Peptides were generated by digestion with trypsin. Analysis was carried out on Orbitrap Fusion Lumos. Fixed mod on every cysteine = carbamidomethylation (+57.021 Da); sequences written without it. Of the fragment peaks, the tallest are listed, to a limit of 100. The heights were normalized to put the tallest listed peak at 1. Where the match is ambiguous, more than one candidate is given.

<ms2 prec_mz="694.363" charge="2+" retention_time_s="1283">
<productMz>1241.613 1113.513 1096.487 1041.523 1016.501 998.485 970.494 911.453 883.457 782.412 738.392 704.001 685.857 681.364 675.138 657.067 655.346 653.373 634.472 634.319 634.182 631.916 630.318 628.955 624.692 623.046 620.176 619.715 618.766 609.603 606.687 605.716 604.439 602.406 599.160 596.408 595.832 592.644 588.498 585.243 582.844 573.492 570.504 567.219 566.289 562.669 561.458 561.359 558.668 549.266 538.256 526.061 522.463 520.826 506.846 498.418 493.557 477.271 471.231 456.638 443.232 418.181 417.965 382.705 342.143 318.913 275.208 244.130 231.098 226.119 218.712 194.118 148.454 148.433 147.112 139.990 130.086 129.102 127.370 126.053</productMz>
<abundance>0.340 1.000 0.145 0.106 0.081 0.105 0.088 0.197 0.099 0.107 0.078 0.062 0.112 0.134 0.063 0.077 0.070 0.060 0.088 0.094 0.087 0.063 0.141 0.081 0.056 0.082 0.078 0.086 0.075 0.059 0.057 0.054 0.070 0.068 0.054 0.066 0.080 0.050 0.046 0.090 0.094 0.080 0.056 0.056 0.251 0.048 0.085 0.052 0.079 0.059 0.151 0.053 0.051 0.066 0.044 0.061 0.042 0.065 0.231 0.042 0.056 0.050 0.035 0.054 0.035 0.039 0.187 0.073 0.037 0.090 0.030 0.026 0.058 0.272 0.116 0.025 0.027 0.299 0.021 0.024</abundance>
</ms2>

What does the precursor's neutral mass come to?
1386.711 Da [(m/z − 1.00728) × 2].

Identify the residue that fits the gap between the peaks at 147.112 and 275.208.
Observed 128.096, residue mass 128.095, matched to lysine (K).

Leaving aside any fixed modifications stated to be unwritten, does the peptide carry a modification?
None to report.

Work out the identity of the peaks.
147.112,y1
275.208,y2
477.271,y4
471.231,b4
681.364,b6
782.412,b7
911.453,b8
998.485,b9
1113.513,b10
1241.613,b11
129.102,y1-H2O
130.086,y1-NH3
382.705,b7-H2O^2+
1096.487,b10-NH3
443.232,a4
653.373,a6
883.457,a8
970.494,a9

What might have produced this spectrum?
#1 RQGEPLTESDKK | 0.99

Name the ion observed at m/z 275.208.
The signal at m/z 275.208 corresponds to y2, namely the last 2 residues (KK), charge 1+.

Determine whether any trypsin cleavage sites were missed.
The peptide has 2, after R1 and K11.

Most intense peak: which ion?
m/z 1113.513 = b10; the first 10 residues (RQGEPLTESD), charge 1+.